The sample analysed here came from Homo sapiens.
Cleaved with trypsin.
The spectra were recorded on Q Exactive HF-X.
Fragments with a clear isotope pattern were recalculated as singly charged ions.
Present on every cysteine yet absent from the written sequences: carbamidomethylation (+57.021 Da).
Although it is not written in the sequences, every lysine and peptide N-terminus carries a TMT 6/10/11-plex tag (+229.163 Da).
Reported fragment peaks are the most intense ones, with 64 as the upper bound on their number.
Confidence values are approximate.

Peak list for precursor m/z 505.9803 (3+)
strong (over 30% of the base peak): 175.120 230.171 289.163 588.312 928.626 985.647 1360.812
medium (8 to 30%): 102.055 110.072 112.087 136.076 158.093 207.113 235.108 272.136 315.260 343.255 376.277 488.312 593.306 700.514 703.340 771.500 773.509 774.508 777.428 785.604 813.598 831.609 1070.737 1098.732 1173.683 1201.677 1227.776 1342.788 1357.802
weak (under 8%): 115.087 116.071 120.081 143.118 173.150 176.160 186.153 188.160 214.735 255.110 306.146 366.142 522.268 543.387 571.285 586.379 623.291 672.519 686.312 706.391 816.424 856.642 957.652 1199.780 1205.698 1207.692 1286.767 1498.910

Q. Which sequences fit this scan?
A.
1) IKLN[+0.9840]GLENR - 99%

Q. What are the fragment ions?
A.
102.055	E immonium
112.087	R-17 immonium
158.093	y1-17
175.120	y1
230.171	whole tag
272.136	y2-17
289.163	y2
315.260	a1
343.255	b1
571.285	y5-17
586.379	int. KLN[+0.9840]
588.312	y5
672.519	a2
686.312	y6-17
700.514	b2
703.340	y6
785.604	a3
813.598	b3
816.424	y7
928.626	b4
957.652	a5
985.647	b5
1070.737	a6
1098.732	b6
1173.683	y8
1199.780	a7
1227.776	b7

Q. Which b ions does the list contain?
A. b1, b2, b3, b4, b5, b6 and b7.

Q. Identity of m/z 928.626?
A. m/z 928.626 is identified as b4, representing the first 4 residues (IKLN), charge 1+.

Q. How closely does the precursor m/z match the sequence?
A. The expected m/z is 505.9802, making the error +0.3 ppm.